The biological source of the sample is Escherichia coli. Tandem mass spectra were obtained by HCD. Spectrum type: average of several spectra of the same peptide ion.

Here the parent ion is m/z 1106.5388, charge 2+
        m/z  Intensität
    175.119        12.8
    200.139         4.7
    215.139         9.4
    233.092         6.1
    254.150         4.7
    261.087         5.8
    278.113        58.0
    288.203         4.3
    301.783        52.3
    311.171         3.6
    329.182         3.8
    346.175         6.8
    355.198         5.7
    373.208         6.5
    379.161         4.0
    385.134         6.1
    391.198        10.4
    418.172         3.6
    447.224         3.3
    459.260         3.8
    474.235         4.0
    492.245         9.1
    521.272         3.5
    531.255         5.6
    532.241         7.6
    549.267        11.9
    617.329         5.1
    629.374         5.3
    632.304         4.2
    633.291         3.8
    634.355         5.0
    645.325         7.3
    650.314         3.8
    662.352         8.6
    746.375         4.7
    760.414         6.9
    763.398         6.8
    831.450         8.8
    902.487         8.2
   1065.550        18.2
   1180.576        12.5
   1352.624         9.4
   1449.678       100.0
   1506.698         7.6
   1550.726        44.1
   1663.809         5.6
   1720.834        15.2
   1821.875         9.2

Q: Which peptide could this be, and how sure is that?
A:
* YNITGITPGDDYAAMNQVLR (very high)

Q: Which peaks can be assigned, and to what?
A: 175.119 = y1, 215.139 = int IT, 261.087 = b2-NH3, 278.113 = b2, 288.203 = y2, 311.171 = int NIT-H2O, 329.182 = int NIT, 373.208 = int TGIT, 385.134 = int PGDD, 391.198 = b3, 474.235 = b4-H2O, 492.245 = b4, 521.272 = a5, 531.255 = b5-H2O, 532.241 = b5-NH3, 549.267 = b5, 629.374 = y5, 634.355 = a6, 645.325 = b6-NH3, 662.352 = b6, 746.375 = b7-NH3, 760.414 = y6, 763.398 = b7, 831.450 = y7, 902.487 = y8, 1065.550 = y9, 1180.576 = y10, 1352.624 = y12, 1449.678 = y13, 1550.726 = y14, 1663.809 = y15, 1720.834 = y16, 1821.875 = y17

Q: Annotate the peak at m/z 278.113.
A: The ion b2 gives the peak at m/z 278.113; it corresponds to the first 2 residues (YN), charge 1+.